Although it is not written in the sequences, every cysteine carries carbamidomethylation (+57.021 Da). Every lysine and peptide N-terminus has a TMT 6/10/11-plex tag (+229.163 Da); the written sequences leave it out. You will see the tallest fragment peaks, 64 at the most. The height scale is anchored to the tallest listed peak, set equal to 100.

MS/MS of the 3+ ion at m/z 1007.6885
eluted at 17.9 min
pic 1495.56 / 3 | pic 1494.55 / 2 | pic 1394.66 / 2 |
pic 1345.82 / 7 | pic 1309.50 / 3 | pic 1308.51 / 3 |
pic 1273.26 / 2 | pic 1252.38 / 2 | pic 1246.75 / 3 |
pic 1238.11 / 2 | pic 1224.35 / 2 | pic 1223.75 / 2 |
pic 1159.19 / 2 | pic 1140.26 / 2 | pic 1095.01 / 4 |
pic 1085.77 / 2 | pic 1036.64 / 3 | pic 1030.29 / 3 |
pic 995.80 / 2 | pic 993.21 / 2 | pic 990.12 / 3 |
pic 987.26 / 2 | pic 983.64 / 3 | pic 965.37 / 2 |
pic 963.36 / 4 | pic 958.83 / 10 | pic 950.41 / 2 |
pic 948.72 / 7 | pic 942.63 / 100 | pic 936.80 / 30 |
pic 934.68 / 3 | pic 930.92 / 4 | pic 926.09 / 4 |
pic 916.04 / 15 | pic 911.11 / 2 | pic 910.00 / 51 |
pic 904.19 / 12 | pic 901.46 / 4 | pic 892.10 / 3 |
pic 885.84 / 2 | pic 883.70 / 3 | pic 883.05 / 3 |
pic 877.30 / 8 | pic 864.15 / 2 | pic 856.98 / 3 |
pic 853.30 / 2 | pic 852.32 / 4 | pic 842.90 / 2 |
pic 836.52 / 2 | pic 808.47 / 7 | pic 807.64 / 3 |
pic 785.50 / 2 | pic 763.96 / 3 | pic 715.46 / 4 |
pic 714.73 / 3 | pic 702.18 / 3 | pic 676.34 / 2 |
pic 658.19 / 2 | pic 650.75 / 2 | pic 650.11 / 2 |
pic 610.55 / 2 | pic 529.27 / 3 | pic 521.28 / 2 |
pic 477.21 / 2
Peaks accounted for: nothing assigned
Best match: no reliable match
Neutral mass: 3020.044 Da

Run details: The sample was obtained from Homo sapiens. The proteins underwent trypsin digestion. Peptides were fragmented with CID and the spectra were recorded on Orbitrap Fusion Lumos. Fragment tolerance: 0.5 m/z.